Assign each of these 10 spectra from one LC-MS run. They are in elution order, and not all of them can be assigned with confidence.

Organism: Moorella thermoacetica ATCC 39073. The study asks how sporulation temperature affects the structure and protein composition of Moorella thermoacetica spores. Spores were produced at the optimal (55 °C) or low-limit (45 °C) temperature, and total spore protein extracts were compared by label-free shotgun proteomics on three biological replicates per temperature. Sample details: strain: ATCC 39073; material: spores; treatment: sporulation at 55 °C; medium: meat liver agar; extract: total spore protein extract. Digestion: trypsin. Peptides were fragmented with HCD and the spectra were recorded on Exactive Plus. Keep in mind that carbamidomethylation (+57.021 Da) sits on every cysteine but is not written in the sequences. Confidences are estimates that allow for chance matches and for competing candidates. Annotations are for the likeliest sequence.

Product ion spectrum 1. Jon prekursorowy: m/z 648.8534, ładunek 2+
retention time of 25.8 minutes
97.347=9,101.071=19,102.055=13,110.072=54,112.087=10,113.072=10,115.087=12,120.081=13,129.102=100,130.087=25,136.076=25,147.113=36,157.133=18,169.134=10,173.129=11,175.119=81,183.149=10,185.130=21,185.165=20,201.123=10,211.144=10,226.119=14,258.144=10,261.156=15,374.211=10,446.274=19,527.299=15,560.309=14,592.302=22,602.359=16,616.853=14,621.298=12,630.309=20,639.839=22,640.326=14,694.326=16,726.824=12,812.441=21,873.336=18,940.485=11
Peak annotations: no ion series assigned
Best hit: no confident match

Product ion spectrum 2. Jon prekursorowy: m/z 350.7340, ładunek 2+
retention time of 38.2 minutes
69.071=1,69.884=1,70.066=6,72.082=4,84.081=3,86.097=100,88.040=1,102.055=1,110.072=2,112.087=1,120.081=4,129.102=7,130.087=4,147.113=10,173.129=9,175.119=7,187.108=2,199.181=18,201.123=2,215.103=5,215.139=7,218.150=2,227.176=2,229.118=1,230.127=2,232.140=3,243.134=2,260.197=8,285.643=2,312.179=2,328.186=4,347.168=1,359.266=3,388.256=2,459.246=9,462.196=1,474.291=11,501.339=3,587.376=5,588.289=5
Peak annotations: no ion series assigned
Best hit: not identified

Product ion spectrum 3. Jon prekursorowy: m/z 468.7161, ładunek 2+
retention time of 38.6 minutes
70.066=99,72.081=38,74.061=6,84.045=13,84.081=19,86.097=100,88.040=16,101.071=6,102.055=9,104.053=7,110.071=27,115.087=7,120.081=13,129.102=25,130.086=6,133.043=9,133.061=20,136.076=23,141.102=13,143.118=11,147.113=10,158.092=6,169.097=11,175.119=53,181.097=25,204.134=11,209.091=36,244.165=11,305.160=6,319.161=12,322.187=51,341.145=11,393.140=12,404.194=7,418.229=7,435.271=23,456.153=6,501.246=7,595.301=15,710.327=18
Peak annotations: 70.066 -> Imm-P; 84.045 -> Imm-E-H2O; 86.097 -> Imm-L/I; 88.040 -> Imm-D; 102.055 -> a1; 120.081 -> Imm-F; 133.043 -> Imm-C(cam); 158.092 -> y1-NH3; 175.119 -> y1; 209.091 -> b2-H2O; 305.160 -> y2-NH3; 322.187 -> y2; 404.194 -> y6^2+; 435.271 -> y3; 595.301 -> y4; 710.327 -> y5
Best hit: EPDCLFR
Confidence: 0.98
Competing matches: n/a
Mods: only the fixed ones | Chemical formula: C40H61N11O13S | Share of listed intensity explained: 59%

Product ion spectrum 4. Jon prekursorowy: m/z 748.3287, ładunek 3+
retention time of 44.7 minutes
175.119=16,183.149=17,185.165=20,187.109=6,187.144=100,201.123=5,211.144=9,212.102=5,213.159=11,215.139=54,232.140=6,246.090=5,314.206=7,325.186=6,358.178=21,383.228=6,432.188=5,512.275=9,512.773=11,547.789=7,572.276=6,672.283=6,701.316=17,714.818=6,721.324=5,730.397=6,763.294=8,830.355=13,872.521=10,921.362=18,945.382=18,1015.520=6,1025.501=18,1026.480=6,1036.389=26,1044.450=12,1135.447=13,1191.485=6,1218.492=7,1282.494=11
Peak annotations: no ion series assigned
Best hit: none found

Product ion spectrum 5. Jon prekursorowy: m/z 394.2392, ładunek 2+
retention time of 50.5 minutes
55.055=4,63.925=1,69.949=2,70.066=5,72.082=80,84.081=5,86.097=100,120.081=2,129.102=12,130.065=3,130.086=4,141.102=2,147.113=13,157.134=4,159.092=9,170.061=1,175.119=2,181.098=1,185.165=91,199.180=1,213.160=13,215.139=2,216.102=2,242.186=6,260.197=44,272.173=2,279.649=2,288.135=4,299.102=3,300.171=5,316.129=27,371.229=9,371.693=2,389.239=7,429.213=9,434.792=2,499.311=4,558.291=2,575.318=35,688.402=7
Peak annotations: 72.082 -> Imm-V; 84.081 -> Imm-K-NH3; 86.097 -> Imm-L/I; 129.102 -> y1-H2O; 130.086 -> y1-NH3; 147.113 -> y1; 242.186 -> y2-H2O; 260.197 -> y2; 272.173 -> a3; 300.171 -> b3; 371.229 -> y3-H2O; 389.239 -> y3
Best hit: KNGVEIK
Confidence: 0.35
Competing matches: n/a

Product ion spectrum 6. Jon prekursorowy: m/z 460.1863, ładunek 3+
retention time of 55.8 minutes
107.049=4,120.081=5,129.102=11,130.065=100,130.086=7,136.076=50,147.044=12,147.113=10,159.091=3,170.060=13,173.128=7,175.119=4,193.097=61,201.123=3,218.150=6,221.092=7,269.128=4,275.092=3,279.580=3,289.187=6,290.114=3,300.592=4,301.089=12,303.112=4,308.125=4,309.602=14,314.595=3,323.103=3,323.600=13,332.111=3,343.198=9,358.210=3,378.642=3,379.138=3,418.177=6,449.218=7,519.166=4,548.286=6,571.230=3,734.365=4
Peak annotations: no ion series assigned
Best hit: unassigned

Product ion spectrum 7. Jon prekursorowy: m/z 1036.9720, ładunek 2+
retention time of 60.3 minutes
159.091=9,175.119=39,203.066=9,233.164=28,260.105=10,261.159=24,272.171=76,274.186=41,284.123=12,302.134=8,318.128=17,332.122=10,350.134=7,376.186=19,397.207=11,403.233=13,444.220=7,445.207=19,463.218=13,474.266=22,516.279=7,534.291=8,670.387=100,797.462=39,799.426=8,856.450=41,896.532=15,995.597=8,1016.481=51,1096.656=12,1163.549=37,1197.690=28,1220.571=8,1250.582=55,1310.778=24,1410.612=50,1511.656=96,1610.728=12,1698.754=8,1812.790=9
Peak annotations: no ion series assigned
Best hit: none found

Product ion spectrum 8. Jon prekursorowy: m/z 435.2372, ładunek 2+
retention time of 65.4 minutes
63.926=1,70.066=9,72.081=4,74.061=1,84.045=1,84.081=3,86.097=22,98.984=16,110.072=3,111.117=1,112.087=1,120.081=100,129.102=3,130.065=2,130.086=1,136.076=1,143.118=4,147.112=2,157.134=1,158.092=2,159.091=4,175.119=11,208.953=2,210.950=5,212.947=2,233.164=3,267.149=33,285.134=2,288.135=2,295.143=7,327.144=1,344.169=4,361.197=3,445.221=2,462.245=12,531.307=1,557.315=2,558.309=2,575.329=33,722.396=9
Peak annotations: no ion series assigned
Best hit: unassigned

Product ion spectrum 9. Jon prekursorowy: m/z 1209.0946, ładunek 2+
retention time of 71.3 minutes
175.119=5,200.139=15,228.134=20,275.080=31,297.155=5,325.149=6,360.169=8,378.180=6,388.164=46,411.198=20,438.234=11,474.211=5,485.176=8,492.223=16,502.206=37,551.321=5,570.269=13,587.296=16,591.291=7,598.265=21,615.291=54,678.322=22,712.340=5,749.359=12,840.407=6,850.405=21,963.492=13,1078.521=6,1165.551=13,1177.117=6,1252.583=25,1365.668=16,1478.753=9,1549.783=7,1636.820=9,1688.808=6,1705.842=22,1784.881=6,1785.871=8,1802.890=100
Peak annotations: no ion series assigned
Best hit: not identified

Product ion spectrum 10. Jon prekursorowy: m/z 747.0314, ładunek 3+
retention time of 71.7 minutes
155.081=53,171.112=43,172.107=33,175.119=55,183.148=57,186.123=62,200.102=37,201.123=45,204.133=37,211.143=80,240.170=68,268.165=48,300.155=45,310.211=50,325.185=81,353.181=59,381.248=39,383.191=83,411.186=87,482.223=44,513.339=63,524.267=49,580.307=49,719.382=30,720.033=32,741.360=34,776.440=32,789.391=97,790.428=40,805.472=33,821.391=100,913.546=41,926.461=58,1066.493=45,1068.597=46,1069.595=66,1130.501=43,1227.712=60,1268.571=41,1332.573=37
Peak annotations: 172.107 -> a2; 200.102 -> b2; 300.155 -> int. GLE; 310.211 -> int. VPL; 353.181 -> b4-NH3; 381.248 -> int. PLVA; 482.223 -> b5-NH3; 580.307 -> b6-H2O; 741.360 -> prec-NH3^3+; 789.391 -> y14-CH4SO^2+; 821.391 -> y14^2+; 926.461 -> y16-H2O^2+; 1066.493 -> y9-CH4SO; 1130.501 -> y9; 1268.571 -> y11-CH4SO; 1332.573 -> y11
Best hit: QAGLEVPLVAMGM[Oxidation]AFM[Oxidation]EREK
Confidence: 0.55
Competing matches: n/a